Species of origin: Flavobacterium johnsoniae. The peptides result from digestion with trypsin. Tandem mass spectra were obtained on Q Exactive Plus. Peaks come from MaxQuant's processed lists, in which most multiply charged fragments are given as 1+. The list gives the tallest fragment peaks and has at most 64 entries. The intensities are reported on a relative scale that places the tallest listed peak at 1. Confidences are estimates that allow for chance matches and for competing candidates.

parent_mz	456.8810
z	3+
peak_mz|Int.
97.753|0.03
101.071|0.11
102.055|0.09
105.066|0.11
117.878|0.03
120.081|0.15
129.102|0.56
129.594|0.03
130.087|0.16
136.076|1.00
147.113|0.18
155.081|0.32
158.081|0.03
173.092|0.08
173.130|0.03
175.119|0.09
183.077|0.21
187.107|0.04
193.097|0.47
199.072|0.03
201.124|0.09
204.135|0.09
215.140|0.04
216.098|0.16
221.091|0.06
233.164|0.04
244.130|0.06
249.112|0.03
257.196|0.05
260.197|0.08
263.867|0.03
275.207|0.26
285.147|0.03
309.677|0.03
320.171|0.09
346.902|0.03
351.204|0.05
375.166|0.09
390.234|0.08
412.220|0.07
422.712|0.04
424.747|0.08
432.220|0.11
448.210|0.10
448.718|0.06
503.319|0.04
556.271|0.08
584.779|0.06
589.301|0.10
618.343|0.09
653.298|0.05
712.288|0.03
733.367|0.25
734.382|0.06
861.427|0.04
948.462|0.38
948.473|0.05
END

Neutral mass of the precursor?
1367.621 Da, which is the difference m/z − 1.00728 multiplied by 3.

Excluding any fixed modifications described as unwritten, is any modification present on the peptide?
None.

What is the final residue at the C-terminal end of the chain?
Lysine [K].

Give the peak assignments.
147.113 [y1 +K], 275.207 [y2 +K], 390.234 [y3 +D], 503.319 [y4 +I], 618.343 [y5 +D], 309.677 [y5^2+], 733.367 [y6 +D], 861.427 [y7 +Q], 948.462 [y8 +S], 556.271 [y9^2+ +Y], 584.779 [y10^2+ +G], 129.102 [y1-H2O], 130.087 [y1-NH3], 257.196 [y2-H2O], 129.594 [y2-NH3^2+], 187.107 [y3-NH3^2+], 422.712 [y7-NH3^2+], 183.077 [b2-H2O], 102.055 [a1], 173.092 [a2], 193.097 [internal-GY-CO], 216.098 [internal-SQ], 221.091 [internal-GY], 244.130 [internal-DK], 101.071 [imm Q], 136.076 [imm Y]

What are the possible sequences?
EAGYSQDDIDKK
Probability correct: 99%
Competing matches: -